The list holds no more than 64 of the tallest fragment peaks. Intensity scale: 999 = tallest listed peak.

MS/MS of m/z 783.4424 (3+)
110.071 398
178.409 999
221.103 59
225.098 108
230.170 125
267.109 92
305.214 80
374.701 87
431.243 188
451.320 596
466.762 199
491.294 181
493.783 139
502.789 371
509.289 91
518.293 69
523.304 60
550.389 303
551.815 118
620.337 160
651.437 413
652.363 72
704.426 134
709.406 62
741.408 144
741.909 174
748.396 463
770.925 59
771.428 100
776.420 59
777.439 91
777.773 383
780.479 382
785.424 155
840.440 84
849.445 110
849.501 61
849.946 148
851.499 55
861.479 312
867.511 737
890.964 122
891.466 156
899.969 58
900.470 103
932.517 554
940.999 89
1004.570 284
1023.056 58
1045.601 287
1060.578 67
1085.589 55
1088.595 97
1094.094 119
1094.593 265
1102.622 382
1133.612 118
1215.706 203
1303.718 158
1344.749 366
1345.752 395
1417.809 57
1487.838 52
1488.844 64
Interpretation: (tmtpro)-WEQLALGLEHSETVK(tmtpro) (confidence 99%)
Modified residues: a TMTpro tag on the N-terminus and a TMTpro tag on K15; Monoisotopic mass: 2347.3033 Da; Explained intensity: 74%; Backbone bonds with an ion: 14 of 14; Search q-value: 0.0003; Organism: Homo sapiens; Measured neutral mass: 2347.305 Da; Cleavage: one end was not made by the enzyme; Residues whose order the peaks leave open: none
Annotated peaks:
110.071: imm H
225.098: internal-HS
267.109: internal-EH
305.214: intact tag
451.320: y1
491.294: b1
493.783: y6-H2O++
502.789: y6++
550.389: y2
620.337: b2
651.437: y3
652.363: y9++
741.408: b10++
741.909: b10++ M+1
748.396: b3
777.439: p-H2O+++
777.773: p-NH3+++
780.479: y4
840.440: b12-H2O++
849.445: b12++
849.501: y5-H2O
849.946: b12++ M+1
861.479: b4
867.511: y5
890.964: b13-H2O++
891.466: b13-H2O++ M+1
899.969: b13++
900.470: b13++ M+1
932.517: b5
1004.570: y6
1045.601: b6
1085.589: b7-NH3
1102.622: b7
1133.612: y7
1215.706: b8
1303.718: y9
1344.749: b9
1345.752: b9 M+1
1487.838: y11
1488.844: y11 M+1

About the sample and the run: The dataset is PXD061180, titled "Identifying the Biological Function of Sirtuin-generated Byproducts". Sample from Homo sapiens. HCT116 NP-40 lysates treated 30 min with 1 mM metabolite or water, heated 48-58 °C, soluble fraction pooled, SP3 trypsin/LysC digestion, TMTpro labelling, basic RP fractionation (12 fractions), nanoLC-MS/MS on Orbitrap Fusion Lumos, HCD MS2. Enzymatic digestion was performed using trypsin. MS instrument: Orbitrap Fusion Lumos | fragmentation: HCD.